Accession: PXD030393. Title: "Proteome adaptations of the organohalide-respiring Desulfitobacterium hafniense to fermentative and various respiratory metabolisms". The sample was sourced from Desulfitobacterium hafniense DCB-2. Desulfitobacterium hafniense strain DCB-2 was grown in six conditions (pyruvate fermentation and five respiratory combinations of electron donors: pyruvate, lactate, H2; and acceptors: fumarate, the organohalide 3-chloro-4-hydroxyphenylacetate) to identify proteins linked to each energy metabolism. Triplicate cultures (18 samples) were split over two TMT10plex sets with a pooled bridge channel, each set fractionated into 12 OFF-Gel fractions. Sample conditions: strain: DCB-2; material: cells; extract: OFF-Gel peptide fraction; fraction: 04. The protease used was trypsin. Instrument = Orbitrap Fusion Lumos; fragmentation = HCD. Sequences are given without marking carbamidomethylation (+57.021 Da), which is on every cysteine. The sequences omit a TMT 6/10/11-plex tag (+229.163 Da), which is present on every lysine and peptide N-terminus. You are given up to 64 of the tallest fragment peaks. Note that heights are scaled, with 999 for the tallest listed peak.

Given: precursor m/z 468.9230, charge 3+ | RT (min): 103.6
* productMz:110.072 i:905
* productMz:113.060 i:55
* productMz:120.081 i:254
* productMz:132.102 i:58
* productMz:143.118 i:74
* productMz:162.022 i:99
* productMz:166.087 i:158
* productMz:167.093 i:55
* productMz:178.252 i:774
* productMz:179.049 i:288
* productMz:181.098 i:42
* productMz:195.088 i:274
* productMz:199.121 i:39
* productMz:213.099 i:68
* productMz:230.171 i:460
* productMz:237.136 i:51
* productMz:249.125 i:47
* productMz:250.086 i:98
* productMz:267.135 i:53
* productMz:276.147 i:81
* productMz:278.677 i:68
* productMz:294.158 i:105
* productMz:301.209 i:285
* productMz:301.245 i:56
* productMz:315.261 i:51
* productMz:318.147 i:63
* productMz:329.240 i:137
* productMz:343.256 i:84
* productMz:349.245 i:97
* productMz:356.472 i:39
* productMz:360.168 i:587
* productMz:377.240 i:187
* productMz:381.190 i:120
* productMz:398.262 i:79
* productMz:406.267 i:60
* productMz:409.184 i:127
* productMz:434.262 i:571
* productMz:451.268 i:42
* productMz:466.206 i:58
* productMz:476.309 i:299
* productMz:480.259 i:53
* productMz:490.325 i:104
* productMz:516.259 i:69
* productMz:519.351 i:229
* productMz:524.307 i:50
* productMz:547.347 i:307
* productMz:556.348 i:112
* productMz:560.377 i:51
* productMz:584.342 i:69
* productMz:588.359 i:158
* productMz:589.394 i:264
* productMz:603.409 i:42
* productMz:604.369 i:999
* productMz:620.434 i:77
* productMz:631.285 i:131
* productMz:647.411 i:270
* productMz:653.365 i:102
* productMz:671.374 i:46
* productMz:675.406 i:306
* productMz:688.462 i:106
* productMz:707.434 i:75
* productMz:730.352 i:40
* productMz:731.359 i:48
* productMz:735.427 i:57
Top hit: FGLGAVDGVHGF (confidence 99%)
Precursor error: +5.1 ppm | Share of listed intensity explained: 58% | Backbone bonds with an ion: 9 of 11 | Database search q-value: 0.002 | Protein match: D-lactate dehydrogenase (cytochrome) (Dhaf_3228, B8G1J4) | Organism: Desulfitobacterium hafniense | Measured neutral mass: 1403.747 Da | Stretches of unproven order: G8-V9, H10-G11
Labelled peaks: Imm-H (110.07), Imm-F (120.08), y1 (166.09), int. HG-CO (167.09), int. HG (195.09), whole tag (230.17), int. VH (237.14), int. GVH (294.16), a1 (349.25), y3 (360.17), b1 (377.24), a2 (406.27), int. DGVH (409.18), b2 (434.26), y5 (516.26), a3 (519.35), b3 (547.35), b4 (604.37), y6 (631.29), a5 (647.41), b5 (675.41), y7 (730.35)